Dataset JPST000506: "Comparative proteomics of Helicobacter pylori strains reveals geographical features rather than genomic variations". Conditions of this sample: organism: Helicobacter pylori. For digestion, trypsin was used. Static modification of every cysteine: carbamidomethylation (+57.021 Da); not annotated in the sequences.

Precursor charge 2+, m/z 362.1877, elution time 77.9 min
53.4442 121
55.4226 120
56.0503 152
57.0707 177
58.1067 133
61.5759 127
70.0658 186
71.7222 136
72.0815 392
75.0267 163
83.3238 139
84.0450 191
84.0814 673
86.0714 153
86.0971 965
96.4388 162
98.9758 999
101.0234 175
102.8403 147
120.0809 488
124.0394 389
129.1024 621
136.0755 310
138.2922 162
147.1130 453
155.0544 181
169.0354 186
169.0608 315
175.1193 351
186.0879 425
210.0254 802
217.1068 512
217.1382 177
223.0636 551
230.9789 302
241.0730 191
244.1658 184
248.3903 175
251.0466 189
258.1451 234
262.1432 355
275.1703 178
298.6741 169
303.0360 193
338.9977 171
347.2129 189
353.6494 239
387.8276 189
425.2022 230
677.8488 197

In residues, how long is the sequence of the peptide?
Residue count: 7.

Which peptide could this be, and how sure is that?
GGALYDK
Probability: 0.90

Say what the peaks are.
imm K-NH3: 84.08
imm L/I: 86.10
y1-H2O: 129.10
imm Y: 136.08
y1: 147.11
b3: 186.09
y2: 262.14
y3: 425.20

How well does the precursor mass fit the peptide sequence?
A theoretical m/z of 362.1872 puts the error at +1.3 ppm.

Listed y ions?
y1, y2 and y3.

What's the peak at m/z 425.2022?
m/z 425.2022 is labelled y3, which refers to the last 3 residues (YDK), charge 1+.

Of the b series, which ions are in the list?
b3.